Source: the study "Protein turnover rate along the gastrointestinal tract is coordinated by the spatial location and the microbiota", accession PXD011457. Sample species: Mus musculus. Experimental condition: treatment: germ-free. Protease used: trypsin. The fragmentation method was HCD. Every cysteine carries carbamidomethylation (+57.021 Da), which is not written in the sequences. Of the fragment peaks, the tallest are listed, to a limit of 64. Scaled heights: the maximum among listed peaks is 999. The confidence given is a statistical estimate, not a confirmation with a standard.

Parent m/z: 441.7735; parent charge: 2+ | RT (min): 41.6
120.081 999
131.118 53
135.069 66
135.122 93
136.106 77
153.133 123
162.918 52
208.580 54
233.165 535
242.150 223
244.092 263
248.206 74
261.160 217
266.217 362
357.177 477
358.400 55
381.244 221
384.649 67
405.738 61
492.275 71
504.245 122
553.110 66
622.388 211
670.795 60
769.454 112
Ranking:
* IFLQDIK[+6.0201] - 0.99
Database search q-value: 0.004 | Source protein: Ferritin heavy chain (Fth1, P09528) | Organism: Mus musculus | Order not fixed by the main ion series: L3-Q4
Fragment ions: 120.081 (imm F), 135.122 (y1-H2O), 136.106 (y1-NH3), 153.133 (y1), 233.165 (a2), 242.150 (internal-LQ), 244.092 (internal-QD), 248.206 (y2-H2O), 261.160 (b2), 266.217 (y2), 357.177 (internal-LQD), 381.244 (y3), 492.275 (y4-NH3), 504.245 (internal-FLQD), 622.388 (y5), 769.454 (y6)